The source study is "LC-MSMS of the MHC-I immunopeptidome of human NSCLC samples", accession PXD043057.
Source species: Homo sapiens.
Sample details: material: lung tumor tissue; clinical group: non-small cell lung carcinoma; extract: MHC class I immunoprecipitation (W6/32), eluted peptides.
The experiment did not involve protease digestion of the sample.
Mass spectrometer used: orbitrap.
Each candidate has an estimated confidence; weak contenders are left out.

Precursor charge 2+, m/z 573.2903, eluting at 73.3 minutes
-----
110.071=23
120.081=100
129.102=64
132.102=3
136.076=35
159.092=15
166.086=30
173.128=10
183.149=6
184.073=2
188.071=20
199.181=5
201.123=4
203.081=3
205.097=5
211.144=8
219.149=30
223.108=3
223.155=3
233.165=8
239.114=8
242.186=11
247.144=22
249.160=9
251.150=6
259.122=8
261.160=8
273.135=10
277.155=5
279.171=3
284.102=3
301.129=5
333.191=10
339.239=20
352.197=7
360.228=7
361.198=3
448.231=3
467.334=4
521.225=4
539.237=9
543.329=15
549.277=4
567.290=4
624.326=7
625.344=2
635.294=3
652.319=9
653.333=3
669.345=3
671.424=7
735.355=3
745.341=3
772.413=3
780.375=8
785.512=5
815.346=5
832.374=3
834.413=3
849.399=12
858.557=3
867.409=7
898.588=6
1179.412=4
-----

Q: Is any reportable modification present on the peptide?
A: No modification to report.

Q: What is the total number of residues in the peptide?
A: 9 residues.

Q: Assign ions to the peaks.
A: y_1+ 166.086 | y_2+ 279.171 | b_2+ 301.129 | b_4+ 539.237 | b_5+ 652.319 | b_6+ 780.375 | b_7+ 867.409 | y_2-H2O+ 261.160 | b_2-NH3+ 284.102 | b_4-H2O+ 521.225 | b_5-NH3+ 635.294 | b_7-H2O+ 849.399 | a_2+ 273.135 | a_5+ 624.326 | internal THL 352.197 | H immonium 110.071 | F immonium 120.081 | W immonium 159.092

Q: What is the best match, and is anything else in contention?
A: NWTHLQSLF - 0.99

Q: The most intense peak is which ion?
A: You are looking at F immonium at m/z 120.081, which corresponds to the immonium ion of phenylalanine.